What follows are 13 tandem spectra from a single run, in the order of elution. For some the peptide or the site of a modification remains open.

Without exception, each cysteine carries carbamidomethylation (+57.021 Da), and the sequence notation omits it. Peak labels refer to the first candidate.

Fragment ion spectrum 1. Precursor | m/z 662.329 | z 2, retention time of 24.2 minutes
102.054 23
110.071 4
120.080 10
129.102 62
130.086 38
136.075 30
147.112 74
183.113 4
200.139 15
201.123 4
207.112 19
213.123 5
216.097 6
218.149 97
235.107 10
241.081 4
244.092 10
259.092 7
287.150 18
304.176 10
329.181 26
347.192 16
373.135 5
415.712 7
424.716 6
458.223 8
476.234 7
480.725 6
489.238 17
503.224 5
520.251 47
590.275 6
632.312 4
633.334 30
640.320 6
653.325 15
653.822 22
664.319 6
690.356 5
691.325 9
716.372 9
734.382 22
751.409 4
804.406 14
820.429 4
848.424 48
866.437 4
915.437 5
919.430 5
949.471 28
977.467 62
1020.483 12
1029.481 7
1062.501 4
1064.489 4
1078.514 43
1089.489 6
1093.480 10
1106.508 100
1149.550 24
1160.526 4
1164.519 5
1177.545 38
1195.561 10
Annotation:
147.112 → y1
218.149 → y2
347.192 → y3
476.234 → y4
590.275 → y5
691.325 → y6
804.406 → y7
919.430 → y8
1020.483 → y9
304.176 → b2
520.251 → b4
633.334 → b5
734.382 → b6
848.424 → b7
424.716 → b7++
977.467 → b8
489.238 → b8++
1106.508 → b9
1177.545 → b10
129.102 → y1-H2O
130.086 → y1-NH3
200.139 → y2-H2O
201.123 → y2-NH3
329.181 → y3-H2O
458.223 → y4-H2O
287.150 → b2-NH3
503.224 → b4-NH3
716.372 → b6-H2O
415.712 → b7-H2O++
480.725 → b8-NH3++
1089.489 → b9-NH3
1160.526 → b10-NH3
820.429 → a7
949.471 → a8
1078.514 → a9
1149.550 → a10
653.325 → precursor-H2O++
653.822 → precursor-NH3++
216.097 → int TN
241.081 → int EE-H2O
244.092 → int NE
259.092 → int EE
373.135 → int NEE
102.054 → immonium E
120.080 → immonium F
Likeliest peptide: FRTDITNEEAK
Confidence: high, 99%
Other contenders: nothing close

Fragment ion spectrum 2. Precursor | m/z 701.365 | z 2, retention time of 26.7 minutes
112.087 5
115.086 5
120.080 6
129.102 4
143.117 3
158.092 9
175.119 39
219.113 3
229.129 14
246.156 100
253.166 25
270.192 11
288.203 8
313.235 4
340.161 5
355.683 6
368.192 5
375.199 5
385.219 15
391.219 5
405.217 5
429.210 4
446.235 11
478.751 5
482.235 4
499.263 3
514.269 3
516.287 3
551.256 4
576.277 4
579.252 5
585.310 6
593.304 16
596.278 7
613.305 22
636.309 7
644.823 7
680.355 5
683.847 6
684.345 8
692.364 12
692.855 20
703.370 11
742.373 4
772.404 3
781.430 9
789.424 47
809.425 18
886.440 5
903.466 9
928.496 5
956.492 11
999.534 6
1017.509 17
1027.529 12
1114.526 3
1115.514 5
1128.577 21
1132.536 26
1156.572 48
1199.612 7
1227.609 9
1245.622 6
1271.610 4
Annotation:
175.119 → y1
246.156 → y2
375.199 → y3
446.235 → y4
593.304 → y5
789.424 → y7
903.466 → y8
1017.509 → y9
1132.536 → y10
644.823 → y11++
270.192 → b2
385.219 → b3
499.263 → b4
613.305 → b5
355.683 → b6++
809.425 → b7
405.217 → b7++
956.492 → b8
478.751 → b8++
1027.529 → b9
514.269 → b9++
1156.572 → b10
1227.609 → b11
158.092 → y1-NH3
229.129 → y2-NH3
429.210 → y4-NH3
576.277 → y5-NH3
772.404 → y7-NH3
886.440 → y8-NH3
1114.526 → y10-H2O
1115.514 → y10-NH3
1271.610 → y11-NH3
636.309 → y11-NH3++
253.166 → b2-NH3
368.192 → b3-NH3
482.235 → b4-NH3
596.278 → b5-NH3
585.310 → a5
781.430 → a7
928.496 → a8
999.534 → a9
1128.577 → a10
1199.612 → a11
692.855 → precursor-NH3++
219.113 → int FA
112.087 → immonium R-NH3
120.080 → immonium F
Likeliest peptide: LRDNNPVFAEAR
Confidence: high, 99%
Other contenders: nothing close

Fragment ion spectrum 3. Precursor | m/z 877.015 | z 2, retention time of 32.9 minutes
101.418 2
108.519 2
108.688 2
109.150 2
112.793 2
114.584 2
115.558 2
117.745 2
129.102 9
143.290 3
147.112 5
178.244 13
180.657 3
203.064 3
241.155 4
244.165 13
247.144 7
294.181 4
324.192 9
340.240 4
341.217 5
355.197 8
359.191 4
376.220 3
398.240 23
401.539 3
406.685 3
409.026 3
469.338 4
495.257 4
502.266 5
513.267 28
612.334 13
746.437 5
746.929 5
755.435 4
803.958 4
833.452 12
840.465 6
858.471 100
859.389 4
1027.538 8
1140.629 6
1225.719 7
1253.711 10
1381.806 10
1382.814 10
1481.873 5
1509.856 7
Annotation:
147.112 → y1
244.165 → y2
1027.538 → b9
1140.629 → b10
1253.711 → b11
1381.806 → b12
1509.856 → b13
755.435 → b13++
803.958 → b14++
129.102 → y1-H2O
355.197 → y3-NH3
746.437 → b13-H2O++
746.929 → b13-NH3++
1225.719 → a11
1481.873 → a13
1382.814 → b12 isotope
Likeliest peptide: IRELLEGSELIKQPK
Confidence: fairly high, 90%
Other contenders: nothing close

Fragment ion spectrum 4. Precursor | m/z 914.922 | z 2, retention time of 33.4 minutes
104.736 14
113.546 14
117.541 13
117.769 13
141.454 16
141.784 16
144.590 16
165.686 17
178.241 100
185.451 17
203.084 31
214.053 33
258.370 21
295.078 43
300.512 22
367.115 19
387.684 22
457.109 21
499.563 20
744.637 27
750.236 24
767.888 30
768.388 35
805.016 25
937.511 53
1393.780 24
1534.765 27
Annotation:
937.511 → y8
1534.765 → y13
767.888 → y13++
295.078 → b2
768.388 → y13++ isotope
Likeliest peptide: M(+15.99)M(+15.99)PAEYHPAFFQTVK
Confidence: low, 60%
Other contenders: nothing close

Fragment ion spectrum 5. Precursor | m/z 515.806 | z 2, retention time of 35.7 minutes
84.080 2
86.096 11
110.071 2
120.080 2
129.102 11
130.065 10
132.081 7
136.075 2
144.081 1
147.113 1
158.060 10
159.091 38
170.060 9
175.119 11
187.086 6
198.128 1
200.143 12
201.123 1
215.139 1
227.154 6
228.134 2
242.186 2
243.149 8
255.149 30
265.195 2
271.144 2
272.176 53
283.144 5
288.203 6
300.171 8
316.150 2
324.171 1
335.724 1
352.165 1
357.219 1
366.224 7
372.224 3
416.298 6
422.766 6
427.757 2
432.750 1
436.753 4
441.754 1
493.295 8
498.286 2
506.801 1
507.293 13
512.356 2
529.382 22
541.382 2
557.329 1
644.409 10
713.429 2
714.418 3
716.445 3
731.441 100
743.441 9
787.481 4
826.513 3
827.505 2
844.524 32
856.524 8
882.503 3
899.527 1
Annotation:
175.119 → y1
288.203 → y2
416.298 → y3
529.382 → y4
265.195 → y4++
644.409 → y5
731.441 → y6
366.224 → y6++
844.524 → y7
422.766 → y7++
300.171 → b2
512.356 → y4-NH3
713.429 → y6-H2O
714.418 → y6-NH3
357.219 → y6-H2O++
826.513 → y7-H2O
827.505 → y7-NH3
272.176 → a2
506.801 → precursor-H2O++
507.293 → precursor-NH3++
201.123 → int LS
242.186 → int LK
316.150 → int LSD
84.080 → immonium K-NH3
86.096 → immonium L/I
159.091 → immonium W
Likeliest peptide: WLSDLKLR
Confidence: high, 99%
Other contenders: nothing close

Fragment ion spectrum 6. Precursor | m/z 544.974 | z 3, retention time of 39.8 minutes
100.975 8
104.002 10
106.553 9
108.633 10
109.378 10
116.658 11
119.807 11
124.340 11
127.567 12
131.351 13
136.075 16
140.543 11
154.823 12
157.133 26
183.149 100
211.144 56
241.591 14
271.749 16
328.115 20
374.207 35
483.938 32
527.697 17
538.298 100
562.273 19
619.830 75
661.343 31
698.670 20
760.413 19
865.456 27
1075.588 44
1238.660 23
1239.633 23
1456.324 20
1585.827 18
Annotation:
865.456 → y7
1075.588 → y9
538.298 → y9++
1238.660 → y10
619.830 → y10++
760.413 → y13++
157.133 → a2
374.207 → int PIY
136.075 → immonium Y
Likeliest peptide: IAPIYPLYLRDGNK
Confidence: fairly high, 90%
Other contenders: nothing close

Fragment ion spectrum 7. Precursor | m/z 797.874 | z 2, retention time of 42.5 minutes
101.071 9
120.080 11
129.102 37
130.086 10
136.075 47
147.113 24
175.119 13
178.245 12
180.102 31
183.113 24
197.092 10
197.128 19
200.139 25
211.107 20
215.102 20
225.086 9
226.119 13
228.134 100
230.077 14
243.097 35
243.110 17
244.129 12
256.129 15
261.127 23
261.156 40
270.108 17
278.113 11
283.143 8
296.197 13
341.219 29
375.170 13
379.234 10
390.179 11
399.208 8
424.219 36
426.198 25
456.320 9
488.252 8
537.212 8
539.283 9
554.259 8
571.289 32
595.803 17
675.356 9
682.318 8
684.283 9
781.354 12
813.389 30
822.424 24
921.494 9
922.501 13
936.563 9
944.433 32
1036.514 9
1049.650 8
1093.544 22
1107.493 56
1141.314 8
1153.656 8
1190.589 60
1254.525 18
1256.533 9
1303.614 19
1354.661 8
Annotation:
147.113 → y1
261.156 → y2
424.219 → y3
571.289 → y4
813.389 → y6
944.433 → y7
1107.493 → y8
1254.525 → y9
228.134 → b2
341.219 → b3
488.252 → b4
129.102 → y1-H2O
130.086 → y1-NH3
244.129 → y2-NH3
682.318 → y5-NH3
1303.614 → y10-CH4SO
211.107 → b2-NH3
200.139 → a2
243.110 → int NQ
261.127 → int LM(+15.99)
278.113 → int YN
375.170 → int NLM(+15.99)
390.179 → int NQF
537.212 → int YMNQ
101.071 → immonium Q
120.080 → immonium F
136.075 → immonium Y
Likeliest peptide: LNLM(+15.99)YMNQFYNK
Confidence: high, 99%
Other contenders: nothing close

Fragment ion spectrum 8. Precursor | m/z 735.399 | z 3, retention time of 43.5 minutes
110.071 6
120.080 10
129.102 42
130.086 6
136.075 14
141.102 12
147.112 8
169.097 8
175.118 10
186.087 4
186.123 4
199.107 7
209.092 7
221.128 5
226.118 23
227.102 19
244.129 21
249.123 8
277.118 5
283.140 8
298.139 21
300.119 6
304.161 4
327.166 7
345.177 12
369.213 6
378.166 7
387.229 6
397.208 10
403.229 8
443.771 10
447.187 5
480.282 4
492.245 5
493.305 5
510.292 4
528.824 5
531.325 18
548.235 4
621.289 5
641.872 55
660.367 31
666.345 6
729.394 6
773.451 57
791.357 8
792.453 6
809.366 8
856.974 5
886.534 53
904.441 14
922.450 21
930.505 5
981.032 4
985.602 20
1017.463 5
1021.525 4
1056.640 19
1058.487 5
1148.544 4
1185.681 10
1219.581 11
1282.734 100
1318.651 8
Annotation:
175.118 → y1
304.161 → y2
403.229 → y3
531.325 → y4
660.367 → y5
773.451 → y6
387.229 → y6++
886.534 → y7
443.771 → y7++
985.602 → y8
493.305 → y8++
1056.640 → y9
528.824 → y9++
1185.681 → y10
1282.734 → y11
641.872 → y11++
792.453 → y14++
856.974 → y15++
930.505 → y16++
981.032 → y17++
244.129 → b2
345.177 → b3
492.245 → b4
621.289 → b5
809.366 → b7
922.450 → b8
1148.544 → b10
1219.581 → b11
1318.651 → b12
226.118 → b2-H2O
227.102 → b2-NH3
327.166 → b3-H2O
791.357 → b7-H2O
904.441 → b8-H2O
729.394 → precursor-H2O+++
221.128 → int TF-CO
249.123 → int TF
277.118 → int FE
298.139 → int PEA
378.166 → int TFE
397.208 → int PEAV
510.292 → int PEAVI
120.080 → immonium F
Likeliest peptide: DKTFETSIPEAVILEKVER
Confidence: high, 99%
Other contenders: nothing close

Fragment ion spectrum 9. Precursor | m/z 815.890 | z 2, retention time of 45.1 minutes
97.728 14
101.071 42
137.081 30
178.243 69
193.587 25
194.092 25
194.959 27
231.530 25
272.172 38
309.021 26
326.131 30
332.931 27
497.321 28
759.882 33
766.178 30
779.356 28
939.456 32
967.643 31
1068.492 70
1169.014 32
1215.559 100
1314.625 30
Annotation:
272.172 → y2
939.456 → y7
1068.492 → y8
1215.559 → y9
1314.625 → y10
101.071 → immonium Q
Likeliest peptide: TSQVFEQNMFFPR
Confidence: fairly high, 90%
Other contenders: nothing close

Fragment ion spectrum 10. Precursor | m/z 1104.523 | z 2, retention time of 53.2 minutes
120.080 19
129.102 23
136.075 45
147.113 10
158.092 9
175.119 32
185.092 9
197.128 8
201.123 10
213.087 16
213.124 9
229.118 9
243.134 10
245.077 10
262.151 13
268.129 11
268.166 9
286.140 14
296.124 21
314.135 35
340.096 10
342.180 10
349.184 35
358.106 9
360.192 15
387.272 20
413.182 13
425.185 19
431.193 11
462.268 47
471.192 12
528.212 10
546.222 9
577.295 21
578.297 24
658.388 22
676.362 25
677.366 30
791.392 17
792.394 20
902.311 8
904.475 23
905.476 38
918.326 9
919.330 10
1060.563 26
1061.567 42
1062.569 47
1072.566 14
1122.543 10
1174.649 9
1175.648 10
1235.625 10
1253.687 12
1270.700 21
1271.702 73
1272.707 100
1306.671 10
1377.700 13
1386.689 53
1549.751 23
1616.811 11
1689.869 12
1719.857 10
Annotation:
175.119 → y1
387.272 → y3
658.388 → y6
1386.689 → y14
1549.751 → y15
431.193 → b4
546.222 → b5
158.092 → y1-NH3
413.182 → b4-H2O
528.212 → b5-H2O
136.075 → immonium Y
Likeliest peptide: EMGIDIYPTGGETADVGDLVR
Confidence: fairly high, 90%
Other contenders: nothing close

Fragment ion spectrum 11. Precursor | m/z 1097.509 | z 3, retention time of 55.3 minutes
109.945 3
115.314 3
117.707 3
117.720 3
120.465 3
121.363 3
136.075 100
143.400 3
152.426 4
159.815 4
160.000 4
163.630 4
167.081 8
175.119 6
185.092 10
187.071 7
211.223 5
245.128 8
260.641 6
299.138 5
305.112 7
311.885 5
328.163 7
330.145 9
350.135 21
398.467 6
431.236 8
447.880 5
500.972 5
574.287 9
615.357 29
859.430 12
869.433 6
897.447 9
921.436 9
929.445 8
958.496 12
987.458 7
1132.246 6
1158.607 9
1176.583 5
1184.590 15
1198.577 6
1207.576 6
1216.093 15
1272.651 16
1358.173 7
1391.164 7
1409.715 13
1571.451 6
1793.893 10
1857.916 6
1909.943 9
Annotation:
175.119 → y1
431.236 → y4
615.357 → y6
859.430 → y8
958.496 → y9
1158.607 → y11
1272.651 → y12
1409.715 → y13
929.445 → y17++
1216.093 → y22++
187.071 → b2
350.135 → b3
1793.893 → y17-CH4SO
897.447 → y17-CH4SO++
1207.576 → y22-NH3++
167.081 → int PS-H2O
185.092 → int PS
245.128 → int PF
574.287 → int PFTLD
136.075 → immonium Y
Likeliest peptide: DAYYPSYPFTLDGPM(+15.99)FHNSIVEDALANAR
Confidence: fairly high, 90%
Other contenders: nothing close

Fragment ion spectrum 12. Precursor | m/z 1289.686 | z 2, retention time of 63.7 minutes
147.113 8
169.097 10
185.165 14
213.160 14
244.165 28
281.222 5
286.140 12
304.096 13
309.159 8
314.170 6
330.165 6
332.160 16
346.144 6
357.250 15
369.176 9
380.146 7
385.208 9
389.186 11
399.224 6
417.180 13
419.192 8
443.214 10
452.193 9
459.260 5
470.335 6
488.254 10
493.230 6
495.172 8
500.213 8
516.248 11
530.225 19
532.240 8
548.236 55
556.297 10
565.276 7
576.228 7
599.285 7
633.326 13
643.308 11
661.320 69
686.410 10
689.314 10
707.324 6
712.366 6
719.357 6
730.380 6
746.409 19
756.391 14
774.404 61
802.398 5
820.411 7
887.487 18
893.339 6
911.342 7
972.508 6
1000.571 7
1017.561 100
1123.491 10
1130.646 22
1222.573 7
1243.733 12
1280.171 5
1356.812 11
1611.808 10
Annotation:
147.113 → y1
244.165 → y2
357.250 → y3
470.335 → y4
686.410 → y6
1017.561 → y9
1130.646 → y10
1243.733 → y11
1356.812 → y12
213.160 → b2
516.248 → b5
730.380 → b7
1123.491 → b10
1222.573 → b11
712.366 → b7-H2O
185.165 → a2
488.254 → a5
286.140 → int DGL
304.096 → int MDG
330.165 → int SEI
332.160 → int PAY
346.144 → int VMD
380.146 → int TYD
417.180 → int MDGL
419.192 → int PAYS
443.214 → int DDVL
493.230 → int LTYD
495.172 → int TYDD
548.236 → int PAYSE
661.320 → int PAYSEI
Likeliest peptide: IVMDGLTYDDVLLIPAYSEILPK
Confidence: high, 99%
Other contenders: nothing close

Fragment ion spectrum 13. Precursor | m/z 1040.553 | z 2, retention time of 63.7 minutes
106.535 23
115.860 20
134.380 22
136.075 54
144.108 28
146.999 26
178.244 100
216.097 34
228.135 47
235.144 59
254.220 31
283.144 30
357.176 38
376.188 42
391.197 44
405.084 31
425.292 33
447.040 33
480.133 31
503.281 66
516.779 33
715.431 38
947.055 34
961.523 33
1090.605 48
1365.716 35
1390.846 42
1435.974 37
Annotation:
503.281 → y4
715.431 → y6
1090.605 → y9
391.197 → b3
235.144 → a2
357.176 → int INE
376.188 → int FID
136.075 → immonium Y
Likeliest peptide: YVQSNLDGIFIDVINELK
Confidence: low, 60%
Other contenders: nothing close

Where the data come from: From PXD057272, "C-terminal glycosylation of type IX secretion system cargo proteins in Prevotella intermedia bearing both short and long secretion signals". Organism: Prevotella intermedia ATCC 25611 = DSM 20706. Experimental condition: strain: ATCC 25611; medium: brain-heart infusion and tryptic soy broth with hemin, vitamin K and cysteine; time: 24 h growth. Cleaved with trypsin. For these measurements the instrument was Orbitrap Fusion Lumos.